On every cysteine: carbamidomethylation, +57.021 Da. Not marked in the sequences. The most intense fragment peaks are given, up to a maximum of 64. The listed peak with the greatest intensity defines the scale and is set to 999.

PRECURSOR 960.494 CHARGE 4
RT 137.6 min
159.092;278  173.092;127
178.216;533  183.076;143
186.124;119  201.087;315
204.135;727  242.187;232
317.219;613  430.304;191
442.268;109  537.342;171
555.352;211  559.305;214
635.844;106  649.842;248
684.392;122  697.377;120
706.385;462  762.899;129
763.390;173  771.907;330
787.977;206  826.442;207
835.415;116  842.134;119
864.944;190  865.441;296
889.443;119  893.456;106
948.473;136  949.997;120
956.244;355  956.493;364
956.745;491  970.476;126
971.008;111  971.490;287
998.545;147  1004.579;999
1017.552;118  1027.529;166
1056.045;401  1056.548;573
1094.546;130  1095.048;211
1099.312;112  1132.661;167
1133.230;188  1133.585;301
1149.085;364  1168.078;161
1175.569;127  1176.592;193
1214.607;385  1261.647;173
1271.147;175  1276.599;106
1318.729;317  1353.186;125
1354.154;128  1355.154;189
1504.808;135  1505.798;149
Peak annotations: 204.14 y2, 317.22 y3, 430.30 y4, 1004.58 y9, 1132.66 y10, 1318.73 y12, 1504.81 y13, 826.44 y14++, 1027.53 y18++, 1056.05 y19++, 1149.09 y20++, 1214.61 y21++, 1271.15 y22++, 1133.23 y29+++, 201.09 b2, 442.27 b4, 555.35 b5, 684.39 b6, 998.55 b9, 649.84 b11++, 706.39 b12++, 771.91 b13++, 864.94 b14++, 893.46 b15++, 950.00 b16++, 1094.55 b19++, 1168.08 b20++, 1354.15 b23++, 186.12 y2-H2O, 183.08 b2-H2O, 537.34 b5-H2O, 559.31 b10-H2O++, 697.38 b12-H2O++, 762.90 b13-H2O++, 763.39 b13-NH3++, 173.09 a2, 956.24 parent-NH3++++, 242.19 internal LK, 159.09 imm W, 865.44 b14++ 13C, 956.49 parent-NH3++++ 13C, 956.75 parent-NH3++++ 13C2, 1056.55 y19++ 13C, 1095.05 b19++ 13C
Sequences that fit: {"EALKLEEGKHYLMWGLSSDFWGEKPNLSYIIGK": "very high, 99%"}
PTMs: none; Monoisotopic mass: 3837.9440 Da; Matched intensity: 77%; Order taken from the database: E1-A2, L3-K4, E7-K9, H10-Y11, S17-D19, G22-E23, P25-Y29, G32-K33

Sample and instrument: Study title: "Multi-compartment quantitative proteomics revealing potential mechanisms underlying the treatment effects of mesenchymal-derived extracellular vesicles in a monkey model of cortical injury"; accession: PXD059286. Biological source: Macaca mulatta. Sample conditions: material: depleted plasma; health: cortical injury of primary motor cortex; time: 14 days after injury (before second infusion). Digestion enzyme: trypsin. Fragmentation was carried out by HCD, with Orbitrap Fusion Lumos as the instrument.